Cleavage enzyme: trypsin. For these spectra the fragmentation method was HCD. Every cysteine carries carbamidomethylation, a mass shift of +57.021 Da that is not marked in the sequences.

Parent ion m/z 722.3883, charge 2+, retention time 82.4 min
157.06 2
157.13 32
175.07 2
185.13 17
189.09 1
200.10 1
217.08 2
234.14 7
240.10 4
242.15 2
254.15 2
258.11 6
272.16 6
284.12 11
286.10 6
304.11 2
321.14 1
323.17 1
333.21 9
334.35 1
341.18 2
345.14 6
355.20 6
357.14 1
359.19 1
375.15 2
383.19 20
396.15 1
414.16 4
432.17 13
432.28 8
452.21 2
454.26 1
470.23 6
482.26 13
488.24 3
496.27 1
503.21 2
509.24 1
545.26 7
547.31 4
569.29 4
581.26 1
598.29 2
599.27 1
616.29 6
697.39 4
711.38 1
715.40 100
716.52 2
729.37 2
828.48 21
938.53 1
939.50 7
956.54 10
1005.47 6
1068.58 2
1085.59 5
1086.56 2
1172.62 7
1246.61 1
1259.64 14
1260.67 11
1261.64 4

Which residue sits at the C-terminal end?
K, that is, lysine.

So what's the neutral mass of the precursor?
The m/z less the proton mass (1.00728), all multiplied by 2, is 1442.762 Da.

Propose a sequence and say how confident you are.
AISSEQIPADVVSK
Certainty: 99%
Other possibilities: none close

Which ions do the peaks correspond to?
157.06 internal-SS-H2O | 157.13 a_2+ | 175.07 internal-SS | 185.13 b_2+ | 189.09 internal-SE-CO | 217.08 internal-SE | 234.14 y_2+ | 240.10 internal-EQ-H2O | 242.15 internal-QI | 254.15 b_3-H2O+ | 258.11 internal-EQ | 272.16 b_3+ | 284.12 internal-PAD | 286.10 internal-SSE-H2O | 304.11 internal-SSE | 333.21 y_3+ | 341.18 b_4-H2O+ | 345.14 internal-SEQ | 359.19 b_4+ | 383.19 internal-PADV | 432.17 internal-SSEQ | 432.28 y_4+ | 470.23 b_5-H2O+ | 482.26 internal-PADVV | 488.24 b_5+ | 547.31 y_5+ | 569.29 internal-PADVVS | 598.29 b_6-H2O+ | 599.27 b_6-NH3+ | 616.29 b_6+ | 697.39 y_7-H2O+ | 711.38 b_7-H2O+ | 715.40 y_7+ | 729.37 b_7+ | 828.48 y_8+ | 938.53 y_9-H2O+ | 939.50 y_9-NH3+ | 956.54 y_9+ | 1085.59 y_10+ | 1172.62 y_11+ | 1259.64 y_12+

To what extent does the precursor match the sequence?
The calculated m/z comes out at 722.3881, for an error of +0.3 ppm.

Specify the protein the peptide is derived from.
Elongation factor Ts (tsf, P61331, Bdellovibrio bacteriovorus), residues 199 to 212.

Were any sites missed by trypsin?
It has none.

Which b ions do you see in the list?
b2, b3, b4, b5, b6 and b7.